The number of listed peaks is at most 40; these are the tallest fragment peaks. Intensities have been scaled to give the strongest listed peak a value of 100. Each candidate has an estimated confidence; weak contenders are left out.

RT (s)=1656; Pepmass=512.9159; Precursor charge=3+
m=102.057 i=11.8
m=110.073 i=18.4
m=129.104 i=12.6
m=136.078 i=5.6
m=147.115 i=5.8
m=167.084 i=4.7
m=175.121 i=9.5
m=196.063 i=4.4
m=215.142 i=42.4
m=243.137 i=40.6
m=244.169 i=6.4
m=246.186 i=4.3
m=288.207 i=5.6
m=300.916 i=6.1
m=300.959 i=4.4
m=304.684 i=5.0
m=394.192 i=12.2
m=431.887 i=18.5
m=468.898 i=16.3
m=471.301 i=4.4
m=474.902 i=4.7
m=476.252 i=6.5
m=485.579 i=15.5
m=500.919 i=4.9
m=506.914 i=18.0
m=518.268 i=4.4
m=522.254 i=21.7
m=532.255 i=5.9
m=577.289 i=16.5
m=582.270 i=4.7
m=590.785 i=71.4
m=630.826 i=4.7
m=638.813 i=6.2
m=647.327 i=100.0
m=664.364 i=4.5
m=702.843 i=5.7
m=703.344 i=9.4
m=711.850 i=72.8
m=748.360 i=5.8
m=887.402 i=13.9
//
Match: EM(+15.99)HESVAEHLNPK (0.90)
Modifications: oxidation on M2 | Molecular formula: C64H101N19O23S | Error: +14.3 ppm | Matched intensity: 14% | Cleavages seen: 5 of 12 | Protein match: UDP-N-acetylmuramoyl-tripeptide--D-alanyl-D-alanine ligase (murF, A0A7Z8G501) | Position in protein: 374-386 | Species: Carnobacterium divergens | Observed mass: 1535.726 Da
Ions assigned:
147.115,y1+ +K
244.169,y2+ +P
471.301,y4+ +LN
304.684,y5++ +H
630.826,y11++
129.104,y1-H2O+
102.057,a1+
506.914,precursor-H2O+++
110.073,imm. H

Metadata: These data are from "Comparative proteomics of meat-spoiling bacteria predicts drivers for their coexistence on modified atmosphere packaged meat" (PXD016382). Recorded for this sample: material: bacterial cells; medium: meat simulation medium; time: exponential growth phase. Enzyme used for proteolysis: trypsin. Mass spectrometer Q Exactive HF-X, fragmentation HCD.